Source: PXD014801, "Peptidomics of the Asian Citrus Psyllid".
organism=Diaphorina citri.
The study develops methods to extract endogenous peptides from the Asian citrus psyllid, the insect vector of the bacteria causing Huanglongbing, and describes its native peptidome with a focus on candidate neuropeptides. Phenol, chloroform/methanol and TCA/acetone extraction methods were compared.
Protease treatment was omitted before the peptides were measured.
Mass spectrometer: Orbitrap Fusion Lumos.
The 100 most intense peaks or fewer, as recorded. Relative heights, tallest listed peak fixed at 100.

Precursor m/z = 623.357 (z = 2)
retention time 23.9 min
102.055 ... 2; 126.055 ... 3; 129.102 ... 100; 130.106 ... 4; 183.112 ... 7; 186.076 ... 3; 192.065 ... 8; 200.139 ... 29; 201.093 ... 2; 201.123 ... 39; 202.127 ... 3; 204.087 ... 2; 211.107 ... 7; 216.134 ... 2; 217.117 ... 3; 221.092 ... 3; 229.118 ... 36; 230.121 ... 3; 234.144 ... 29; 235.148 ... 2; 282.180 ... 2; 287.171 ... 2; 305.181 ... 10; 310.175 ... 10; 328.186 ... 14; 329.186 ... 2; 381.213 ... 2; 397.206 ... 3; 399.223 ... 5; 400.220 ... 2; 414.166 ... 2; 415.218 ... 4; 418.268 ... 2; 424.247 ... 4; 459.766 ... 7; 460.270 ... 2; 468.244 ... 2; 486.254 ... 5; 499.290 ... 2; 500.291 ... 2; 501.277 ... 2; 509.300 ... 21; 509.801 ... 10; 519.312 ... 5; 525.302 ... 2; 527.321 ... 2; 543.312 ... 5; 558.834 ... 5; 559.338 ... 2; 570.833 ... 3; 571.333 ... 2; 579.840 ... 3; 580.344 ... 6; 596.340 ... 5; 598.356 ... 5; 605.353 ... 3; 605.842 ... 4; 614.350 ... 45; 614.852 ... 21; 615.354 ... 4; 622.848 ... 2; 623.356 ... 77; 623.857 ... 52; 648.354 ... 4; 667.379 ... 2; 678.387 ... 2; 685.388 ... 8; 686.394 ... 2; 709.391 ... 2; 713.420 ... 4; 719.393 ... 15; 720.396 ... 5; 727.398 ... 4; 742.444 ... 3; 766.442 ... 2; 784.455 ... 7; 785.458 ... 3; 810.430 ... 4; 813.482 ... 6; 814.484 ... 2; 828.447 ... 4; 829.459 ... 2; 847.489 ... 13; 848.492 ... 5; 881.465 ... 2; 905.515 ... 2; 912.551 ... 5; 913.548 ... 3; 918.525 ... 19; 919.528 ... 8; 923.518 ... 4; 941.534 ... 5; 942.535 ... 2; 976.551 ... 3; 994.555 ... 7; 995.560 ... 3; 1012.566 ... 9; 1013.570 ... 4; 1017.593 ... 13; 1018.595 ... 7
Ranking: {"EVVAKAETLAKS": 0.99}
Formula: C54H96N14O19; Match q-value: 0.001; Source protein: ATP synthase subunit beta (LOC103512041, A0A3Q0J398)
Explained peaks: 102.055: a1, 200.139: internal AK, 201.123: a2, 202.127: a2 13C, 211.107: b2-18, 216.134: y2-18, 217.117: y2-17, 229.118: b2, 230.121: b2 13C, 234.144: y2, 235.148: y2 13C, 287.171: y3-18, 305.181: y3, 310.175: b3-18, 328.186: b3, 329.186: b3 13C, 381.213: b4-18, 399.223: b4, 400.220: internal AKAE, 415.218: internal AETL, 418.268: y4, 424.247: y8^2, 459.766: y9^2, 460.270: y9^2 13C, 509.300: y10^2, 509.801: y10^2 13C, 519.312: y5, 527.321: b5, 558.834: y11^2, 559.338: y11^2 13C, 570.833: b11^2, 571.333: b11^2 13C, 580.344: b6-18, 598.356: b6, 614.350: precursor-18^2, 614.852: precursor-18^2 13C, 615.354: precursor-18^2 13C2, 623.356: precursor^2, 623.857: precursor^2 13C, 648.354: y6, 709.391: b7-18, 719.393: y7, 720.396: y7 13C, 727.398: b7, 810.430: b8-18, 828.447: b8, 847.489: y8, 848.492: y8 13C, 918.525: y9, 919.528: y9 13C, 923.518: b9-18, 941.534: b9, 942.535: b9 13C, 994.555: b10-18, 995.560: b10-18 13C, 1012.566: b10, 1013.570: b10 13C, 1017.593: y10, 1018.595: y10 13C